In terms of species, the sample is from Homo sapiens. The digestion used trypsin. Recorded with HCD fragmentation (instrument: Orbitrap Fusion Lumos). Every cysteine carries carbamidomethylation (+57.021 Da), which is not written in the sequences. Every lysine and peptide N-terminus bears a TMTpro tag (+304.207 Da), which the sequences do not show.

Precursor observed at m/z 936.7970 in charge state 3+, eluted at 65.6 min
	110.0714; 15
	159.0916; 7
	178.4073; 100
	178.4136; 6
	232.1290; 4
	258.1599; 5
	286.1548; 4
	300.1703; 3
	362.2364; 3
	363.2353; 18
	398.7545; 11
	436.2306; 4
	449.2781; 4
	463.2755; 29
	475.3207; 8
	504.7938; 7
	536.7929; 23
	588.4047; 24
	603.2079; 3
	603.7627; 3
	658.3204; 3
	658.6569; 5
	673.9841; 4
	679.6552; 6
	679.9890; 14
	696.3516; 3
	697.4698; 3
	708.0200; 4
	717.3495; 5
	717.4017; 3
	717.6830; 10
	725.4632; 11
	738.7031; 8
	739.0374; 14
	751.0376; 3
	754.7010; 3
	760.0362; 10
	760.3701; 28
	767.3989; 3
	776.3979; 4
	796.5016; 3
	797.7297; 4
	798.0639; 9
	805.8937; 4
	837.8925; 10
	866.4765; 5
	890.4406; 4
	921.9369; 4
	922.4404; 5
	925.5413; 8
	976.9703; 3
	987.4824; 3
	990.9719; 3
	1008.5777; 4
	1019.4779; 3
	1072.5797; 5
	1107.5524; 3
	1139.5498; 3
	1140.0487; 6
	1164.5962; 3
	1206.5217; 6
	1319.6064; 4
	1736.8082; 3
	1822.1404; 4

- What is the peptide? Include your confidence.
  GILHAEM[Oxidation]PCSEEPAHGLQLWVN [confident, 99%]

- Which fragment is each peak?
    463.2755 b6(2+)
  588.4047 b3
  536.7929 b7(2+)
  363.2353 b4(2+)
  110.0714 imm(H)
  725.4632 b4
  398.7545 b5(2+)
  837.8925 b12(2+)
  925.5413 b6
  475.3207 b2
  159.0916 imm(W)
  1140.0487 b18(2+) isotope
  1072.5797 b7
  922.4404 b14(2+) isotope
  1008.5777 b7-CH4SO
  232.1290 y2
  436.2306 internal HGLQ
  921.9369 b14(2+)
  697.4698 a4
  603.2079 internal PCSEE
  796.5016 b5
  1139.5498 b18(2+)
  362.2364 b1
  1736.8082 y15